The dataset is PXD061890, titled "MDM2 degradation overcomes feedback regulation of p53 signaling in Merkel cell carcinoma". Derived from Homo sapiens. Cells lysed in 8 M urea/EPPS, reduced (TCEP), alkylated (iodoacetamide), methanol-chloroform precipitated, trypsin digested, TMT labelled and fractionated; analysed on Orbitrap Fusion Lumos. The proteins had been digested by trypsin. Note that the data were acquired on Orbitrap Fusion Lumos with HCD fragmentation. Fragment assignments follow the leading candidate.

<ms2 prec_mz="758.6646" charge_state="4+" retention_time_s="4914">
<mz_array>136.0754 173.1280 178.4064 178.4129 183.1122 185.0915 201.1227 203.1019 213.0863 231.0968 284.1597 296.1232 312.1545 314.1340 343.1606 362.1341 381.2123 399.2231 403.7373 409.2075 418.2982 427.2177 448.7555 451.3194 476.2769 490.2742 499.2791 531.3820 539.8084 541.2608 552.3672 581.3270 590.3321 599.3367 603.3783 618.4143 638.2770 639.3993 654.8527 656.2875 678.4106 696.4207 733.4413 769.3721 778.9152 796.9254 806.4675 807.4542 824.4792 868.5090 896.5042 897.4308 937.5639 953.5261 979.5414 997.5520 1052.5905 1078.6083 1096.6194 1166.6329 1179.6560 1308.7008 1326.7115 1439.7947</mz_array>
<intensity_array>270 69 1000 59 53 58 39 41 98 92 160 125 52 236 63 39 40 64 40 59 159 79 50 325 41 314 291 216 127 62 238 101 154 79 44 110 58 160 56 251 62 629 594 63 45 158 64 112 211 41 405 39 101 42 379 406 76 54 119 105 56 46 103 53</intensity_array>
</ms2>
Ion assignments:
136.0754  immonium Y
173.1280  IS-CO internal
183.1122  IS-H2O internal
185.0915  PD-CO internal
201.1227  IS internal
203.1019  TE-CO internal
213.0863  PD internal
231.0968  TE internal
296.1232  PDT-H2O internal
314.1340  PDT internal
343.1606  IND internal
403.7373  y5-H2O^2+
418.2982  b1
427.2177  IPDT internal
451.3194  y1
531.3820  b2
541.2608  PDTIN internal
552.3672  y2
618.4143  b3
639.3993  y3
656.2875  PDTIND internal
678.4106  y4-H2O
696.4207  y4
733.4413  b4
796.9254  y12^2+
806.4675  y5-H2O
807.4542  y5-NH3
824.4792  y5
868.5090  a5
896.5042  b5
937.5639  y6
979.5414  b6-H2O
997.5520  b6
1052.5905  y7
1078.6083  b7-H2O
1096.6194  b7
1166.6329  y8
1179.6560  b8-H2O
1308.7008  b9-H2O
1326.7115  b9
1439.7947  b10
Best match: [TMTpro]-LISDYTVTEIPDTINDLQGSTK[TMTpro]
How sure: confident, 99%
Next best: none
Monoisotopic mass: 3030.6258 Da; Error: +1.1 ppm; Explained intensity: 69%; From protein: Germinal-center associated nuclear protein (MCM3AP, O60318); Species: Homo sapiens; Neutral mass: 3030.629 Da